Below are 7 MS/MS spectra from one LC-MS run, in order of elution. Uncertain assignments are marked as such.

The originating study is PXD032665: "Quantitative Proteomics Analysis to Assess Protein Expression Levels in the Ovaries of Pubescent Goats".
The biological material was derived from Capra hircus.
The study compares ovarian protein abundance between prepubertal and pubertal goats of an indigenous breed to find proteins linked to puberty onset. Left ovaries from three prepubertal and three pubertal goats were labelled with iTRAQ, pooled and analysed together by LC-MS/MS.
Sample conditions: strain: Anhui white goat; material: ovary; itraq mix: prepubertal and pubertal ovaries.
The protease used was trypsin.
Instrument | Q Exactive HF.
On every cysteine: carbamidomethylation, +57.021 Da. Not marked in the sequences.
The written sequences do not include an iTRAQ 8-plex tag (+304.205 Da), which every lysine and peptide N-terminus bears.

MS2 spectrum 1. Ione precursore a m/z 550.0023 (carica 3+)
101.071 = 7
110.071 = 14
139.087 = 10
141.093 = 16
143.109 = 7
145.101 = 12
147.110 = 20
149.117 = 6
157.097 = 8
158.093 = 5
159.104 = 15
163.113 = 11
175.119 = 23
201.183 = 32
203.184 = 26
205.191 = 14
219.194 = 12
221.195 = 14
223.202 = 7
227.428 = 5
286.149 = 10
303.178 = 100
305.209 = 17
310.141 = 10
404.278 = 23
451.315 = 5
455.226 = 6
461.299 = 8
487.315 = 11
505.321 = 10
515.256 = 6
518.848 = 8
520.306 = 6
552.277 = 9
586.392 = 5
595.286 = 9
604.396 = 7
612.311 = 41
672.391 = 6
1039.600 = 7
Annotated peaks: 175.119: y1 +R, 303.178: y2 +Q, 515.256: y4 +PD, 612.311: y5 +P, 404.278: b1 +V, 505.321: b2 +T, 604.396: b3 +V, 518.848: b4^2+ +K, 158.093: y1-NH3, 286.149: y2-NH3, 595.286: y5-NH3, 487.315: b2-H2O, 586.392: b3-H2O, 310.141: internal-PPD, 101.071: imm. Q
Candidates:
1. VTVKPPDQR	confident
Monoisotopic mass: 1646.9929 Da

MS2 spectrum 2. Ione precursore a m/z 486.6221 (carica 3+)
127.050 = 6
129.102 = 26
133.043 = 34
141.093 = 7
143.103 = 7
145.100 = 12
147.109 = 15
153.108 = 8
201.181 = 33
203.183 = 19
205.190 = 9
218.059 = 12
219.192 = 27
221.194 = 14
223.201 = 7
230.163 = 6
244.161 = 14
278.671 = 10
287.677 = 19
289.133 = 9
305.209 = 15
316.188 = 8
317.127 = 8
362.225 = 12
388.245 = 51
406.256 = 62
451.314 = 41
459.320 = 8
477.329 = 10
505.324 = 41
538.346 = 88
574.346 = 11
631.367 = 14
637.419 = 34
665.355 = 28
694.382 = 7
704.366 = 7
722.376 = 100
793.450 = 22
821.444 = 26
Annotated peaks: 451.314: y1 +K, 538.346: y2 +S, 637.419: y3 +V, 406.256: b1 +T, 505.324: b2 +V, 665.355: b3 +C, 722.376: b4 +G, 821.444: b5 +V, 388.245: y5-H2O^2+, 704.366: b4-H2O, 477.329: a2, 694.382: a4, 793.450: a5, 218.059: internal-CG, 317.127: internal-VCG, 133.043: imm. C(cam), 305.209: intact tag
Candidates:
1. TVCGVVSK	confident
Monoisotopic mass: 1456.8533 Da

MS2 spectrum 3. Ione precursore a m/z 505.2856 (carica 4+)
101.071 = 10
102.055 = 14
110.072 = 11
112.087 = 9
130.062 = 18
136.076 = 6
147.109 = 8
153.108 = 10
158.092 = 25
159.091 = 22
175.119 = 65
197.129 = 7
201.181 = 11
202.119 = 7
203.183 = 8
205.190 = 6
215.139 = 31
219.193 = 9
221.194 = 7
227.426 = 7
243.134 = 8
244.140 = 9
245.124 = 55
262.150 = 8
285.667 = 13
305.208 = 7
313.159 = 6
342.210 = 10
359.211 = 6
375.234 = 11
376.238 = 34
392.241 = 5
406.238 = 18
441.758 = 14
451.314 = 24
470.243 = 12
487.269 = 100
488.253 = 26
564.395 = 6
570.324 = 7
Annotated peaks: 451.314: y1 +K, 564.395: y2 +L, 570.324: b2 +HQ, 285.667: b2^2+, 342.210: b3^2+ +L, 406.238: b4^2+ +Q, 441.758: b5^2+ +A, 101.071: imm. Q, 102.055: imm. E, 110.072: imm. H, 159.091: imm. W, 305.208: intact tag
Candidates:
1. HQLQAWQEELK	confident
Monoisotopic mass: 2017.1206 Da
Source protein: Nesprin-1 (SYNE1, A0A452EW00)

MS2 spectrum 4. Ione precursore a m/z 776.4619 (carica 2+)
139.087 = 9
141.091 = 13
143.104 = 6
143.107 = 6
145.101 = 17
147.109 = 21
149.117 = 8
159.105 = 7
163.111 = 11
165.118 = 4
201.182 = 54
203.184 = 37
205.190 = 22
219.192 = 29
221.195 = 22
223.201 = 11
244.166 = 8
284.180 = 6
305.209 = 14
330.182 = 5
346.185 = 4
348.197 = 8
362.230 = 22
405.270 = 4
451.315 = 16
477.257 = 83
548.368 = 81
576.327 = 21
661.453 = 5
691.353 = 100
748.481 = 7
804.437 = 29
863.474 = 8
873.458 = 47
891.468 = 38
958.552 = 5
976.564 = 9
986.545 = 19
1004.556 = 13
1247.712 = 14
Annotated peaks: 451.315: y1 +K, 548.368: y2 +P, 661.453: y3 +L, 748.481: y4 +S, 362.230: b1 +G, 477.257: b2 +D, 576.327: b3 +V, 691.353: b4 +D, 804.437: b5 +I, 891.468: b6 +S, 1004.556: b7 +L, 873.458: b6-H2O, 986.545: b7-H2O, 863.474: a6, 305.209: intact tag
Candidates:
1. GDVDISLPK	tentative
2. GDVDLSLPK	tentative

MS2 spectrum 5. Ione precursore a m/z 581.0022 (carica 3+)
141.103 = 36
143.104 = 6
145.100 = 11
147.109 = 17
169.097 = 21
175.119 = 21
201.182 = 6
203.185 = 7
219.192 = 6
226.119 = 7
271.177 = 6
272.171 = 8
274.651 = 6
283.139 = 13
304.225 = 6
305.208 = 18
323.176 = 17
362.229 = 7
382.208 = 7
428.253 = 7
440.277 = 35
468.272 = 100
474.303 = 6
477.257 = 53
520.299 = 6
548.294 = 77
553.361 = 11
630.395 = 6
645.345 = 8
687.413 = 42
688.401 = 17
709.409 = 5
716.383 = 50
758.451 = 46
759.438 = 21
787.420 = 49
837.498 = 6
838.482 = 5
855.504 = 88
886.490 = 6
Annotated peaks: 175.119: y1 +R, 474.303: y4 +SVL, 630.395: y6 +GV, 687.413: y7 +G, 758.451: y8 +A, 855.504: y9 +P, 428.253: y9^2+, 362.229: b1 +G, 477.257: b2 +D, 548.294: b3 +A, 645.345: b4 +P, 716.383: b5 +A, 787.420: b6 +A, 886.490: b7 +V, 271.177: y2-NH3, 837.498: y9-H2O, 838.482: y9-NH3, 520.299: a3, 141.103: internal-AP-CO, 169.097: internal-AP, 226.119: internal-PAG, 283.139: internal-PAGG, 382.208: internal-PAGGV, 305.208: intact tag
Candidates:
1. GDAPAAVPAGGVSVLR	confident
Monoisotopic mass: 1739.9837 Da
Source protein: Kelch repeat and BTB domain containing 11 (KBTBD11, A0A452EB27)

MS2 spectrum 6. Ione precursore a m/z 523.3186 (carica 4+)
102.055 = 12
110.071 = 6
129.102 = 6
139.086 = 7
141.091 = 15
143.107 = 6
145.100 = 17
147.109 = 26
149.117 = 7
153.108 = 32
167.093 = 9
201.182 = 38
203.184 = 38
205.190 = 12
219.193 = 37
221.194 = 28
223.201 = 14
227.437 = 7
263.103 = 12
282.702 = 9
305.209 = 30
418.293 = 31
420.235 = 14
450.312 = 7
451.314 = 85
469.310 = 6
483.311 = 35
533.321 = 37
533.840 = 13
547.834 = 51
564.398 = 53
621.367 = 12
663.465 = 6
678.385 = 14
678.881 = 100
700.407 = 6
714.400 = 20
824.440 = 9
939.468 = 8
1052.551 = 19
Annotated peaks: 451.314: y1 +K, 564.398: y2 +L, 282.702: y2^2+, 663.465: y3 +V, 418.293: b1 +I, 533.321: b2 +D, 483.311: b3^2+ +K, 547.834: b4^2+ +E, 621.367: b5^2+ +F, 678.881: b6^2+ +D, 714.400: b7^2+ +A, 263.103: internal-FD, 824.440: internal-DKEF, 102.055: imm. E, 305.209: intact tag
Candidates:
1. IDKEFDAVLK	confident
Monoisotopic mass: 2089.2551 Da

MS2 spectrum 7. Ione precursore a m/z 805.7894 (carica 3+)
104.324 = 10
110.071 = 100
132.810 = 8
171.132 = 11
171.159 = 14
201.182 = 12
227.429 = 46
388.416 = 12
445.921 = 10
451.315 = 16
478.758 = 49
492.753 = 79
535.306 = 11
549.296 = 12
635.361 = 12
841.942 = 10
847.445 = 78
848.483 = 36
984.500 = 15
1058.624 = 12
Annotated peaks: 451.315: y1 +K, 848.483: y4 +PNW, 1058.624: y6 +PI, 635.361: b4, 847.445: b6 +PD, 984.500: b7 +H, 492.753: b7^2+, 549.296: b8^2+ +I, 110.071: imm. H
Candidates:
1. GVSSPDHIFLPIPNWK	fairly confident
Monoisotopic mass: 2414.3572 Da